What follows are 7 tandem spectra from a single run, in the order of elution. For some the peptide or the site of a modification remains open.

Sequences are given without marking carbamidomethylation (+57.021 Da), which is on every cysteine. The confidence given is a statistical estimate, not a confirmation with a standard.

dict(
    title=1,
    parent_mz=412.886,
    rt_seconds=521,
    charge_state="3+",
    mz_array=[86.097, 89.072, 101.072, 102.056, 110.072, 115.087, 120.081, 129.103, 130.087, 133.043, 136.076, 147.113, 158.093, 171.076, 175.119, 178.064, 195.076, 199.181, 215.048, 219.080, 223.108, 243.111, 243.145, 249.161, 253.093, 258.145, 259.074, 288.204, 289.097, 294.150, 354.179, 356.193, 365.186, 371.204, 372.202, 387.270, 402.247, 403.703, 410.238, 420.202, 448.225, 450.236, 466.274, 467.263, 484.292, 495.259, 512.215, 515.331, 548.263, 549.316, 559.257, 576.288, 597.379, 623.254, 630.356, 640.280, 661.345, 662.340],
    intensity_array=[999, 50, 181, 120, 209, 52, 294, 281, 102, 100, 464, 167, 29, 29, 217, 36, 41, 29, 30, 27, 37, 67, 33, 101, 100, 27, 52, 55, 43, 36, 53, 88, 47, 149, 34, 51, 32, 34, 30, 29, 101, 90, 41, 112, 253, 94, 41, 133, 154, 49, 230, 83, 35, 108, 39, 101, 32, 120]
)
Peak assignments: y1 +K (147.113); y2 +M[Oxidation] (294.150); y3 +A (365.186); y4 +M[Oxidation] (512.215); y5 +Q (640.280); b2 +KN (243.145); b3 +Q (371.204); b4 +L (484.292); b5 +I (597.379); y1-18 (129.103); y1-17 (130.087); y4-64 (448.225); y5-17 (623.254); b3-17 (354.179); b4-18 (466.274); b4-17 (467.263); int. NQL (356.193); immonium L/I (86.097); immonium Q (101.072)
Rank 1: KNQLIQM[Oxidation]AM[Oxidation]K
Confidence in the match: very strong
Source protein: PIH1 domain-containing protein 2 (PIH1D2, Q8WWB5)

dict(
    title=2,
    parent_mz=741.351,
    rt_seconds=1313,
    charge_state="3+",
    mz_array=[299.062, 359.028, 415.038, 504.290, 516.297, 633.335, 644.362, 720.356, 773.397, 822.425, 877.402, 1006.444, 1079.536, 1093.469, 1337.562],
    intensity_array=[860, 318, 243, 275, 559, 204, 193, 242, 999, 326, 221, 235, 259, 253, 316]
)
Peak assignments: y5 (504.290); y6 +E (633.335); y8 +DE (877.402); y9 +E (1006.444); y10 +S (1093.469); b4 (516.297); b5 +Q (644.362); b6 +E (773.397)
Rank 1: RM[Oxidation]VIQEIENSEDEEGKSGR
Confidence in the match: strong
Source protein: Sperm-associated antigen 1 (SPAG1, Q07617)

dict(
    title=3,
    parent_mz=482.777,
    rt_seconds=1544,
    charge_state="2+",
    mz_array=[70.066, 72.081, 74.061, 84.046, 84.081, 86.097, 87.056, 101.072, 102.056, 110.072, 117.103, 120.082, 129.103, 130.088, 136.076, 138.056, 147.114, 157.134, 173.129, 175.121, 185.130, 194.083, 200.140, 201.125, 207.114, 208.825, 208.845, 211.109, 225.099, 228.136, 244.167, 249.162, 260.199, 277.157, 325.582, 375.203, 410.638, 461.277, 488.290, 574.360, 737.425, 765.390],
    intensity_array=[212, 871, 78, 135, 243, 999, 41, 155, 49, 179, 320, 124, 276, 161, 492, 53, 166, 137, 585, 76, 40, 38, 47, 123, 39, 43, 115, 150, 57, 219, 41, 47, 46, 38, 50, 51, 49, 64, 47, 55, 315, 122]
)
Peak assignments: y1 +K (147.114); y2 +I (260.199); y4 +NS (461.277); y5 +I (574.360); y6 +Y (737.425); b2 +VQ (228.136); y1-18 (129.103); y1-17 (130.088); b2-17 (211.109); a2 (200.140); int. SI-28 (173.129); int. SI (201.125); int. YI-28 (249.162); int. YI (277.157); immonium V (72.081); immonium Q-17 (84.046); immonium K-17 (84.081); immonium L/I (86.097); immonium N (87.056); immonium Q (101.072); immonium Y (136.076)
Rank 1: VQYINSIK
Confidence in the match: very strong
Source protein: Intraflagellar transport protein 80 homolog (IFT80, Q9P2H3)

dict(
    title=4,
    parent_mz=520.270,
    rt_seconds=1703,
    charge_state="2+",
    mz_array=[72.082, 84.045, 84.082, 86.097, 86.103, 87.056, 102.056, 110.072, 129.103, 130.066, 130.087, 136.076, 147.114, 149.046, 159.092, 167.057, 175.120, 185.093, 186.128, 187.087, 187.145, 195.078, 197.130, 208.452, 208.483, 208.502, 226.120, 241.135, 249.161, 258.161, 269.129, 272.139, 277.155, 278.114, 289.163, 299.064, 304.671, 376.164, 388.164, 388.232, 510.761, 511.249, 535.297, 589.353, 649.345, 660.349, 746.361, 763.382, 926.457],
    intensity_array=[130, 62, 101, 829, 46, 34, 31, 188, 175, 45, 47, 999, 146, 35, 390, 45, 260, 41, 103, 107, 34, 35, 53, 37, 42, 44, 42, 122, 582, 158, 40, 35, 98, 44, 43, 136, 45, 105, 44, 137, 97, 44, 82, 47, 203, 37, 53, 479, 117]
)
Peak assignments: y1 +R (175.120); y2 +N (289.163); y3 +V (388.232); y4 +F (535.297); y5 +N (649.345); y6 +N (763.382); y7 +Y (926.457); b2 +LY (277.155); y2-17 (272.139); y6-17 (746.361); a2 (249.161); int. YN (278.114); int. NNF (376.164); immonium V (72.082); immonium L/I (86.097); immonium N (87.056); immonium Y (136.076)
Rank 1: LYNNFVNR
Confidence in the match: very strong
Source protein: Unconventional myosin-Vc (MYO5C, Q9NQX4)

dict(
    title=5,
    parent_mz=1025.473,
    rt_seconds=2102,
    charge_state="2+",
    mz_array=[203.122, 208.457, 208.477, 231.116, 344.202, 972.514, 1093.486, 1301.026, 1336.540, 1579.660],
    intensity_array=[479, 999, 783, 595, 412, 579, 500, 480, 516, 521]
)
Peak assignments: y10 (1093.486); y12 +EN (1336.540); b2 +MV (231.116); b3 +I (344.202); a2 (203.122)
Rank 1: MVIQEIENSEDEEGKSGR
Confidence in the match: weak

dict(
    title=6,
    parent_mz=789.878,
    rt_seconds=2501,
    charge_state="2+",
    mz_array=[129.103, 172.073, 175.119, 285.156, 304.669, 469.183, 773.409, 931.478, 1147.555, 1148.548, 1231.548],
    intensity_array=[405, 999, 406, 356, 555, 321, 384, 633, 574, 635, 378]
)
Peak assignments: y1 +R (175.119); y6 (773.409); y8 +SA (931.478); y10 +DT (1147.555); b2 +GN (172.073); b3 +L (285.156); y10+i (1148.548)
Rank 1: GNLM[Oxidation]DTSAEQDLIR
Confidence in the match: strong
Source protein: BBSome complex member BBS2 (BBS2, Q9BXC9)

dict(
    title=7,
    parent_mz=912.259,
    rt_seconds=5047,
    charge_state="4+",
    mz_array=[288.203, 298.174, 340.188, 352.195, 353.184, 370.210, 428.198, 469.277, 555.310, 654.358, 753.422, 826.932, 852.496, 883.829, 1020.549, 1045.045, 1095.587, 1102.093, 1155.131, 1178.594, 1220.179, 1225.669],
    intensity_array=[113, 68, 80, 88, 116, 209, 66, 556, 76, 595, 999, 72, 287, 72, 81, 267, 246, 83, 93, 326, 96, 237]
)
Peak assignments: y4 (469.277); y6 +GQ (654.358); y7 +V (753.422); y8 +V (852.496); y10 +DQ (1095.587); b3 +QLQ (370.210); y21-17^2 (1155.131); b3-18 (352.195); b3-17 (353.184); int. PSL (298.174); int. PLE (340.188)
Rank 1: QLQPLESKPSLVEVEPKPLPDIIDQVVGQPQPK
Confidence in the match: weak

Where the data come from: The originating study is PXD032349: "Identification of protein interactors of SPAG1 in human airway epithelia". Source organism: Homo sapiens. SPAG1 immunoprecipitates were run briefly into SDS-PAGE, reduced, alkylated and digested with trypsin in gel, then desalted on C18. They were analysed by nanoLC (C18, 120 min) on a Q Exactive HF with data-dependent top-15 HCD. enzyme=trypsin. The mass spectrometer used was Q Exactive HF, with HCD as the fragmentation method.